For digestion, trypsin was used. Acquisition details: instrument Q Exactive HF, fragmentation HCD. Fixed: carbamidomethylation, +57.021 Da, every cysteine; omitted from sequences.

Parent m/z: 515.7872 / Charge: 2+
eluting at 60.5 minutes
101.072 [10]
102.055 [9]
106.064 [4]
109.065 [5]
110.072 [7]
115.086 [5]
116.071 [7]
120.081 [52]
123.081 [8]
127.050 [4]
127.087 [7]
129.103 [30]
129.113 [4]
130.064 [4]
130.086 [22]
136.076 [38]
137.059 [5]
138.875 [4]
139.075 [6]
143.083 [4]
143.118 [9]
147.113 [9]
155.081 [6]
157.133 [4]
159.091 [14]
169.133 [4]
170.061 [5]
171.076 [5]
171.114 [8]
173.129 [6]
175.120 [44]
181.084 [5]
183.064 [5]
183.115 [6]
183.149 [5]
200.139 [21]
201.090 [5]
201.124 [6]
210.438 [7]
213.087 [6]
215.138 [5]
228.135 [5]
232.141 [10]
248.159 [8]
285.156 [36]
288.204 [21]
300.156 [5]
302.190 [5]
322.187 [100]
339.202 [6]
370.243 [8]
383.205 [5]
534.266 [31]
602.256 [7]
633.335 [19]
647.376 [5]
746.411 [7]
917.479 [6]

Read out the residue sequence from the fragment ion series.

The neutral mass of the precursor (m/z 515.7872, 2+) is 1029.560 Da.

From a start of water plus a proton (19.018), the y ions read from the C-terminal end:
y1 175.120: +156.102 = R
y2 322.187: +147.067 = F
y4 534.266: +212.079 = a gap that could be D + P
y5 633.335: +99.069 = V
y6 746.411: +113.076 = L/I
y8 917.479: +171.068 = a gap that could be G + N
Difference between MH+ and the last y ion: 113.09 = L/I

Starting from a proton (1.007), the b series reads from the N-terminus:
b2 171.114: +170.107 = a gap that could be A + V, or G + L/I
b3 285.156: +114.042 = N

Across the two ladders, b 171.114 to the complement of y 917.479: 57.02 = G

Combined: LGNLV[212.079 Da]FR. These steps give only the mass of each gap. L = Leu or Ile.

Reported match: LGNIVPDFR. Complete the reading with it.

The gap of 212.079 is PD, calculated 212.080.
Calculated mass 1029.561 Da; observed 1029.560 Da.

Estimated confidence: 0.99
Peak labels: 120.08 [Imm-F]; 129.11 [Imm-R]; 143.12 [a2]; 171.11 [b2]; 175.12 [y1]; 200.14 [int NI-CO]; 213.09 [int PD]; 228.14 [int NI]; 285.16 [b3]; 322.19 [y2]; 534.27 [y4]; 633.34 [y5]; 746.41 [y6]; 917.48 [y8]